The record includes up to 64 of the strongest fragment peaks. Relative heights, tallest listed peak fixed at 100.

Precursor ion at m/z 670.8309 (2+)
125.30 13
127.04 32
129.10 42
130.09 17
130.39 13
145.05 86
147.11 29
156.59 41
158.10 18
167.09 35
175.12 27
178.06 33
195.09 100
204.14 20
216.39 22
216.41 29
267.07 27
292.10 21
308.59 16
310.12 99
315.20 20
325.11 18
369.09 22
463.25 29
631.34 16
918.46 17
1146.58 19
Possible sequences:
1) GHDIAGQAQTGTGK 0.90
Modified residues: none
Calculated monoisotopic mass: 1339.6480 Da
Mass error: -0.6 ppm
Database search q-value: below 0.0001
Measured neutral mass: 1339.647 Da
Order taken from the database: G1-H2, A5-Q9, T10-T12
Interpreted peaks: 129.10 is y1-H2O; 130.09 is y1-NH3; 147.11 is y1; 167.09 is a2; 195.09 is b2; 204.14 is y2; 292.10 is b3-H2O; 310.12 is b3; 463.25 is y5; 918.46 is y10; 1146.58 is y12

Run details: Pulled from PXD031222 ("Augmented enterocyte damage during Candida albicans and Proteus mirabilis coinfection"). Species listed for the study: Candida albicans and Proteus mirabilis HI4320. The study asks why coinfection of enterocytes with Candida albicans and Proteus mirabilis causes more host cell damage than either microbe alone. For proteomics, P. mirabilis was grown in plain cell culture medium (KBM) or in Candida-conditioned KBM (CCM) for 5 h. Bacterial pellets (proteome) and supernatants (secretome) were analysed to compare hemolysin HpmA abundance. Sample conditions: strain: HI4320; medium: KBM cell culture medium; treatment: none (unconditioned medium); time: 5 h. Digestion was done with trypsin. Instrument: Q Exactive HF.